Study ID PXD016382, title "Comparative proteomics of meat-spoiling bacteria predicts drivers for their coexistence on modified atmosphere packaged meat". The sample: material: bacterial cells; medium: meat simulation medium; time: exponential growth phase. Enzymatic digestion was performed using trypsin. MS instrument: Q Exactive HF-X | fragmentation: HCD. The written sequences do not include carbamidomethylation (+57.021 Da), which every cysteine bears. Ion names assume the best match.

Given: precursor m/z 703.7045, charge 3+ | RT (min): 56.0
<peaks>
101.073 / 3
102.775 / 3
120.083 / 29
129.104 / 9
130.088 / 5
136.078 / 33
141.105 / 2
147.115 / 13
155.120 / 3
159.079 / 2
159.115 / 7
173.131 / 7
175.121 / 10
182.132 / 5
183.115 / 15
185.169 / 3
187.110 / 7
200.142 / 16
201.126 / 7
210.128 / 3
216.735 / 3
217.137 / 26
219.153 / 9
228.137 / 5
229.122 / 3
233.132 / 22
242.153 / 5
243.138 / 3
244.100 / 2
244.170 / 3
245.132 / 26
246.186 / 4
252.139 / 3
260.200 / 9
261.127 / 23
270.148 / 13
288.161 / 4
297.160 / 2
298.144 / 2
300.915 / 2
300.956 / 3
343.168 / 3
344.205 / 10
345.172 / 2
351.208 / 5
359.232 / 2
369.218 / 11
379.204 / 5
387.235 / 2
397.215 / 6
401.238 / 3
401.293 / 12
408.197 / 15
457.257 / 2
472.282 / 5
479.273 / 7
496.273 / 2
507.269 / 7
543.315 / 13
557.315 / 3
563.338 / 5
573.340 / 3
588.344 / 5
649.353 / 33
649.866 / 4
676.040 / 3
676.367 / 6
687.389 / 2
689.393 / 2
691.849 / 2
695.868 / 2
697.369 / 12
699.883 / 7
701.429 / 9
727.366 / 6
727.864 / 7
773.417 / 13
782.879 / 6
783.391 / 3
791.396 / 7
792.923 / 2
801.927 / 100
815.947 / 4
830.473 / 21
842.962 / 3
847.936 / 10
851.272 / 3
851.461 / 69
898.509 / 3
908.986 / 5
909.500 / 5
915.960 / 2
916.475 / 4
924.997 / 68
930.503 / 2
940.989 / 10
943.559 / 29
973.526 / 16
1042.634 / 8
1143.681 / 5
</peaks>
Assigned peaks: 120.083 immonium F; 136.078 immonium Y; 175.121 y1; 201.126 int. DL-CO; 217.137 int. PF-CO; 229.122 int. DL; 233.132 a2; 243.138 int. EI; 245.132 int. PF; 261.127 b2; 343.168 int. NDL; 401.293 y3; 408.197 b3; 479.273 a4; 507.269 b4; 543.315 y9++; 649.353 y11++; 687.389 y6; 699.883 y12++; 773.417 y13++; 792.923 y14-H2O++; 801.927 y14++; 851.461 y15++; 916.475 y16-NH3++; 924.997 y16++; 973.526 y17++
Likeliest peptide: YPFVGFTPDREIGNDLIR (prob. 99%)
Modified residues: none
Intensity explained: 56%
Bonds covered: 11 of 17
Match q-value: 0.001
Stretches of unproven order: P8-D9, R10-I12, G13-D15